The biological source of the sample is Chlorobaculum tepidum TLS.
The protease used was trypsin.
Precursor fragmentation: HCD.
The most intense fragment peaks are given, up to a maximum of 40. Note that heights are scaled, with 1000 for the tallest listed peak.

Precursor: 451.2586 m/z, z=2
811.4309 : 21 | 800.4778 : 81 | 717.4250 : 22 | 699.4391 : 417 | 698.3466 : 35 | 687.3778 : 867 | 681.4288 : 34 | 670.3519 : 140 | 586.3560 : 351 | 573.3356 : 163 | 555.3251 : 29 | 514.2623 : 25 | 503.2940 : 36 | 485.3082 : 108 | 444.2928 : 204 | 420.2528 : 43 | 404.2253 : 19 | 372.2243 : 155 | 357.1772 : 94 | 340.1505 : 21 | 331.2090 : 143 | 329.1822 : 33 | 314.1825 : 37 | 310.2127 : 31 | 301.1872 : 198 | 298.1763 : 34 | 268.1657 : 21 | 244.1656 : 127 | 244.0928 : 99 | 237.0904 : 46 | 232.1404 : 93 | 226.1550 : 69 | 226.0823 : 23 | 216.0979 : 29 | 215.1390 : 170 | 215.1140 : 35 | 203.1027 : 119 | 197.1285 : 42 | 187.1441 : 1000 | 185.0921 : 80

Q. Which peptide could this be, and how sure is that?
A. TLNELVGR (99%)

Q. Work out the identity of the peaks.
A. a2 187.14 | b2-H2O 197.13 | y2-NH3 215.11 | b2 215.14 | internal-NE-CO 216.10 | internal-NE-H2O 226.08 | y2 232.14 | internal-NE 244.09 | a3 301.19 | y3-NH3 314.18 | b3 329.18 | y3 331.21 | internal-LNE 357.18 | y4 444.29 | y5-H2O 555.33 | y5 573.34 | y6-NH3 670.35 | y6 687.38
Probable second peptide in the scan: TTLTLAGPK, charge 2, m/z 451.27; its peaks: b2 203.10 | y2 244.17 | y4 372.22 | y5 485.31 | y6 586.36 | y7 699.44